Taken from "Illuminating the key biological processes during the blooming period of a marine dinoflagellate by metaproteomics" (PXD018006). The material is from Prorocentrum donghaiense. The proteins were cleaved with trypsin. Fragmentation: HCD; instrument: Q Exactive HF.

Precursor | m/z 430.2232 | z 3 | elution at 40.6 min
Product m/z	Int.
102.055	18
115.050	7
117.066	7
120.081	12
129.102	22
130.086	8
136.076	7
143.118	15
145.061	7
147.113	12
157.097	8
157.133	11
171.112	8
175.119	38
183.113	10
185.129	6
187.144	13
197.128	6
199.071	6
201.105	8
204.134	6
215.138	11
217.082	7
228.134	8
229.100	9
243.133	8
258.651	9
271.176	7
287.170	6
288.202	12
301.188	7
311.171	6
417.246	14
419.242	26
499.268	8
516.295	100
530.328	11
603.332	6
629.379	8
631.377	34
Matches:
  GSGLESELPMLR (0.99)
Elemental formula: C54H93N15O19S
Monoisotopic mass: 1287.6493 Da
Error: -1.2 ppm
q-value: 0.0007
Neutral mass: 1287.648 Da
Order not shown by the fragments: G1-S2, G3-E7
Peaks accounted for:
* 102.055 = Imm-E
* 117.066 = a(2)
* 143.118 = internal GL-CO
* 145.061 = b(2)
* 171.112 = internal GL
* 175.119 = y(1)
* 199.071 = internal ES-H2O
* 201.105 = internal PM-CO
* 215.138 = internal LE-CO
* 217.082 = internal ES
* 229.100 = internal PM
* 243.133 = internal LE
* 258.651 = y(4)^2
* 271.176 = y(2)-NH3
* 288.202 = y(2)
* 419.242 = y(3)
* 499.268 = y(4)-NH3
* 516.295 = y(4)
* 629.379 = y(5)